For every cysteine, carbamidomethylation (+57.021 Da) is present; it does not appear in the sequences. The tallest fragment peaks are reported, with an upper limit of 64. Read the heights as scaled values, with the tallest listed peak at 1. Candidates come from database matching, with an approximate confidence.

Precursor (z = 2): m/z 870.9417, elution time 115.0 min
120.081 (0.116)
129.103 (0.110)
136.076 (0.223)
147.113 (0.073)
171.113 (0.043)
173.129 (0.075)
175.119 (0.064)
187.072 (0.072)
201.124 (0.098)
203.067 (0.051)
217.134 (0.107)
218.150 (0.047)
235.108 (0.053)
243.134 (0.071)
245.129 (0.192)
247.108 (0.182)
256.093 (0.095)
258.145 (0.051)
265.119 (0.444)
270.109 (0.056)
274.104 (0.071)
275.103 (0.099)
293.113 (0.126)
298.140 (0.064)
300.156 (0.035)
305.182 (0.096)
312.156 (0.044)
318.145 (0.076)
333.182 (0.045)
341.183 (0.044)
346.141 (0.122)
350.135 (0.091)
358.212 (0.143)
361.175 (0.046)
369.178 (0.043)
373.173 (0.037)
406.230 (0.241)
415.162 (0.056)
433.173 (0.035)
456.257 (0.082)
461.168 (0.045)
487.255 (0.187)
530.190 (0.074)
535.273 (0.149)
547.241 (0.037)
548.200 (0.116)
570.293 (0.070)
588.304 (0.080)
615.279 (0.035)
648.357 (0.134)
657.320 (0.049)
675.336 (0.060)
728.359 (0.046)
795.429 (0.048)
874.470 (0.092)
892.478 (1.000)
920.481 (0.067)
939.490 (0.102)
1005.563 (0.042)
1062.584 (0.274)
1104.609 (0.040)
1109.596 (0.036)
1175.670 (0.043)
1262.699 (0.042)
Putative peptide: EYADSLGIPFLETSAK, probability 99%
Error: +4.1 ppm; Intensity explained: 77%; Cleavages seen: 13 of 15; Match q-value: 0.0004
Peak identities: 120.081: imm(F); 129.103: y1-H2O; 136.076: imm(Y); 147.113: y1; 171.113: int(LG); 187.072: int(AD); 201.124: y2-NH3; 203.067: int(DS); 217.134: int(PF-CO); 218.150: y2; 235.108: int(YA); 243.134: int(LE); 245.129: int(PF); 256.093: int(ADS-H2O); 258.145: int(SLG); 265.119: a2; 274.104: int(ADS); 275.103: b2-H2O; 293.113: b2; 305.182: y3; 346.141: b3-H2O; 350.135: int(YAD); 358.212: int(IPF); 373.173: int(DSLG); 406.230: y4; 461.168: b4-H2O; 487.255: int(PFLE); 535.273: y5; 548.200: b5-H2O; 588.304: int(PFLET); 648.357: y6; 675.336: int(PFLETS); 795.429: y7; 874.470: y8-H2O; 892.478: y8; 1005.563: y9; 1062.584: y10; 1175.670: y11; 1262.699: y12

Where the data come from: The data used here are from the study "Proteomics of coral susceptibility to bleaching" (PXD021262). Sample details: organism: Montipora capitata; material: coral tissue and skeletal matrix. Proteolysis was carried out with trypsin. These are HCD spectra acquired on Q Exactive.